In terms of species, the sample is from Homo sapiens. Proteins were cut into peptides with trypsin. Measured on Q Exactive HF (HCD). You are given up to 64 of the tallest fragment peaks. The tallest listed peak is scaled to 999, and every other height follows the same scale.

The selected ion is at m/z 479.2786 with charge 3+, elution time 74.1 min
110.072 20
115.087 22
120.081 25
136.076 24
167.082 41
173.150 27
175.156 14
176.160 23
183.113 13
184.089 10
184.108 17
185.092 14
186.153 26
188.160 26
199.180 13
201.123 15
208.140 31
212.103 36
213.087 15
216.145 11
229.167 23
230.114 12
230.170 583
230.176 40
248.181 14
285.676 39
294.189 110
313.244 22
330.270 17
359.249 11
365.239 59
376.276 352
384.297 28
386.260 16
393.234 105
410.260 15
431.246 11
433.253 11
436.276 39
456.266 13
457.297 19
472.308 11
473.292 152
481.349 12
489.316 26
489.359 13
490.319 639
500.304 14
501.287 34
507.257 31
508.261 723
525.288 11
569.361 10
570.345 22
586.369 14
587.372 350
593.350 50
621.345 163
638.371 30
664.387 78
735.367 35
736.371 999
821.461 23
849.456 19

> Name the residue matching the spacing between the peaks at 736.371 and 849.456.
Observed difference: 113.085. Matching residue: leucine or isoleucine (L/I). Residue mass: 113.084.

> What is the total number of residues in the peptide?
8 amino acid residues.

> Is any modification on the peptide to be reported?
Yes. What should be reported: a TMT 6/10/11-plex tag on the N-terminus and a TMT 6/10/11-plex tag on K8.

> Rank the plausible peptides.
1. (+229.16)-YDIDLPNK(+229.16) (confident, 99%)

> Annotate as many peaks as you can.
b4 (736.371); b2 (508.261); y2 (490.319); cleaved tag (230.170); y1 (376.276); y3 (587.372); b3 (621.345); y2-NH3 (473.292); y3^2 (294.189); b1 (393.234); a1 (365.239); a3 (593.350); y3-NH3^2 (285.676); internal-PN (212.103); Imm-Y (136.076); a5 (821.461); y3-NH3 (570.345); b5 (849.456); internal-PN-CO (184.108); y1-NH3 (359.249); y2-H2O (472.308); y3-H2O (569.361)

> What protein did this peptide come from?
Copper transport protein ATOX1 (ATOX1, O00244), residues 31 to 38.

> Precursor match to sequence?
The theoretical m/z is 479.2781, which gives an error of +1.1 ppm.